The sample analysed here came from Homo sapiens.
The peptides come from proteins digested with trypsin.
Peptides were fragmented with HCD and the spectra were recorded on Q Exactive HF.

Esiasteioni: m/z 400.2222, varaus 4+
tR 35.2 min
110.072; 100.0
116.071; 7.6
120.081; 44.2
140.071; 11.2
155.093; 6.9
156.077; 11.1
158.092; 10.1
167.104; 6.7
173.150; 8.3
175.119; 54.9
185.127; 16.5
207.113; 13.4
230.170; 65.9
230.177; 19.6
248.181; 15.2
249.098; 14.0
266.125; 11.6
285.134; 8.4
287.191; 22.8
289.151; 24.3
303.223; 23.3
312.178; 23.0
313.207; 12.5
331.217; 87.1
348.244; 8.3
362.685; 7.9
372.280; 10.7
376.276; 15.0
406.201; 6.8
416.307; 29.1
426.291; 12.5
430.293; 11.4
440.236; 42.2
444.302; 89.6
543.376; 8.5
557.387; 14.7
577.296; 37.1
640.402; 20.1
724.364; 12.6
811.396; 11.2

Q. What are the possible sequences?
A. [TMT6plex]-TILETSFHQHR [firm, 99%]

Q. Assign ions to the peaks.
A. 175.119 [y(1)]; 312.178 [y(2)]; 440.236 [y(3)]; 577.296 [y(4)]; 289.151 [y(4)²⁺]; 724.364 [y(5)]; 362.685 [y(5)²⁺]; 811.396 [y(6)]; 406.201 [y(6)²⁺]; 331.217 [b(1)]; 444.302 [b(2)]; 557.387 [b(3)]; 158.092 [y(1)-NH3]; 426.291 [b(2)-H2O]; 303.223 [a(1)]; 416.307 [a(2)]; 266.125 [internal HQ]; 285.134 [internal FH]; 110.072 [immonium H]; 120.081 [immonium F]; 230.170 [tag ion]

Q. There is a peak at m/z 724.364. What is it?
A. m/z 724.364 = y(5); the last 5 residues (FHQHR), charge 1+.

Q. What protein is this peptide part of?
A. Cytospin-B (SPECC1, Q5M775), residues 420 to 430.

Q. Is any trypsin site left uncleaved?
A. No missed sites.